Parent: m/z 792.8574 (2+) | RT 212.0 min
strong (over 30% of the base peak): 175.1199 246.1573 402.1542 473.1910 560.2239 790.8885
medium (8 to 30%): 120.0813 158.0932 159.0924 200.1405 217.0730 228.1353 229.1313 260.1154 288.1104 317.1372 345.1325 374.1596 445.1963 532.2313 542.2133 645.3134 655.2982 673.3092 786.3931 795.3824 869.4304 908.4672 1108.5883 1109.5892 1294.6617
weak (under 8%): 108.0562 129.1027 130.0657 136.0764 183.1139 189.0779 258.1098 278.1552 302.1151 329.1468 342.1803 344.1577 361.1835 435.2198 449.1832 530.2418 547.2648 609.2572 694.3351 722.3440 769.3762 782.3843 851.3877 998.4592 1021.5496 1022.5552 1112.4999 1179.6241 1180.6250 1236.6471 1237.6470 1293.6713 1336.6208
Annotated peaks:
120.0813  imm F
129.1027  y1-H2O
200.1405  a2
228.1353  b2
278.1552  y2
342.1803  b3
609.2572  y5
722.3440  y6
851.3877  y7
998.4592  y8
1112.4999  y9
Candidates, best first:
- NLNMNFELSDEMK (90%)
Molecular formula: C66H105N17O24S2; Backbone bonds with an ion: 8 of 12; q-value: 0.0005; Order not shown by the fragments: N1-L2, S9-E11, M12-K13

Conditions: Fecal samples from existing datasets; LC-MS/MS data-dependent label-free acquisition on Orbitrap instruments, no subcellular or offline peptide fractionation; preparation per original studies. Recorded for this sample: organism: human gut metagenome; material: feces; clinical group: healthy. Digest: trypsin. Instrument: orbitrap; fragmentation: HCD.